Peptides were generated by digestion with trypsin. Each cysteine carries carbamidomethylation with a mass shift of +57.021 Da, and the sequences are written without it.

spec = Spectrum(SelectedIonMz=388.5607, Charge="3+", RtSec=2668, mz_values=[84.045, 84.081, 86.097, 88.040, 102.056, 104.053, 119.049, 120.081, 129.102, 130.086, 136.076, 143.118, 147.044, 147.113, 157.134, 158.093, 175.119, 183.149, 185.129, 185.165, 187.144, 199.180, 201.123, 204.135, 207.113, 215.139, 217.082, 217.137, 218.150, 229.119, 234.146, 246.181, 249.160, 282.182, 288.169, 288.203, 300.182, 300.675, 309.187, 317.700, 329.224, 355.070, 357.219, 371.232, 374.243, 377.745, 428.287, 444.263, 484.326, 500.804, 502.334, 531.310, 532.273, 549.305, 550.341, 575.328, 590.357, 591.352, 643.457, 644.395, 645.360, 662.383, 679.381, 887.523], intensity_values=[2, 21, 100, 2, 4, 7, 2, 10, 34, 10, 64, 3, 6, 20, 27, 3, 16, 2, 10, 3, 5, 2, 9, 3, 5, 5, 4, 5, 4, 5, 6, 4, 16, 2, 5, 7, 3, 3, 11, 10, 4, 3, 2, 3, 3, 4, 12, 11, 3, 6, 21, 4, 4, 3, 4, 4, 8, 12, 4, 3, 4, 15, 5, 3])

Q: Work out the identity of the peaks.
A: 84.05 is E-H2O immonium, 84.08 is K-NH3 immonium, 86.10 is L/I immonium, 88.04 is D immonium, 102.06 is E immonium, 129.10 is y1-H2O, 130.09 is y1-NH3, 136.08 is Y immonium, 147.11 is y1, 246.18 is y2, 249.16 is a2, 377.75 is y7-H2O(2+), 444.26 is y8(2+), 500.80 is y9(2+), 887.52 is y8

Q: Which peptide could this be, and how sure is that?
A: YIDEGKLVVK
Assignment confidence: high, 99%